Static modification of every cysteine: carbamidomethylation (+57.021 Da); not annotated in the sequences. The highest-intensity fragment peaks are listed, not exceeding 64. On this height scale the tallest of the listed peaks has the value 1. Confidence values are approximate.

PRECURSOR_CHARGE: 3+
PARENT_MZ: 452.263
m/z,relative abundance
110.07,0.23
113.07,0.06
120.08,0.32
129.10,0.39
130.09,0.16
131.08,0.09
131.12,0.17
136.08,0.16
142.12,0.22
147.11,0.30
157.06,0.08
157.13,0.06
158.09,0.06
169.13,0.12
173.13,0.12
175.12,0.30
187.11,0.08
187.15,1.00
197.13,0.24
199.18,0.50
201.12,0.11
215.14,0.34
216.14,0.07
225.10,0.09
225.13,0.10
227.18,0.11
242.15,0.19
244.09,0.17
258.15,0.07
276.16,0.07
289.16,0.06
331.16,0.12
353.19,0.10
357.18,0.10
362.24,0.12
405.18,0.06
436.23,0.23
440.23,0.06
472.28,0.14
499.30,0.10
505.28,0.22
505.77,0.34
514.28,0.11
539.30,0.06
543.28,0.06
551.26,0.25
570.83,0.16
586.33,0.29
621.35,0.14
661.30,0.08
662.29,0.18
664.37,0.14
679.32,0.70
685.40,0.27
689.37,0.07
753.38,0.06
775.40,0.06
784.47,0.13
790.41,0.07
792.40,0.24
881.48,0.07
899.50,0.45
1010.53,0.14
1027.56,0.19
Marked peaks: 110.07 Imm-H | 129.10 y1-H2O | 130.09 y1-NH3 | 147.11 y1 | 187.11 internal VS | 187.15 a2 | 197.13 b2-H2O | 215.14 b2 | 216.14 internal SK | 225.10 internal SH | 242.15 internal LQ | 244.09 internal QD | 357.18 internal LQD | 362.24 y3 | 440.23 internal SHSK | 499.30 y4 | 505.28 y9-H2O++ | 505.77 y9-NH3++ | 514.28 y9++ | 570.83 y10++ | 586.33 y5 | 621.35 y11++ | 685.40 y6 | 784.47 y7 | 899.50 y8 | 1010.53 y9-NH3 | 1027.56 y9
Assignment: ITLQDVVSHSKK
Conf.: firm
Species: Homo sapiens
Precursor neutral mass: 1353.767 Da

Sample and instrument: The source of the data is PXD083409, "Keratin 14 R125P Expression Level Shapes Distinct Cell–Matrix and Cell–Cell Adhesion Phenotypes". The sample was sourced from Homo sapiens. Experimental condition: material: integrin adhesion complexes from keratinocytes; time: 72 h culture; extract: DTBP-crosslinked integrin adhesion complex isolation, in-gel trypsin digestion. Proteins were proteolysed with trypsin. The experiment used Q Exactive HF as its mass spectrometer.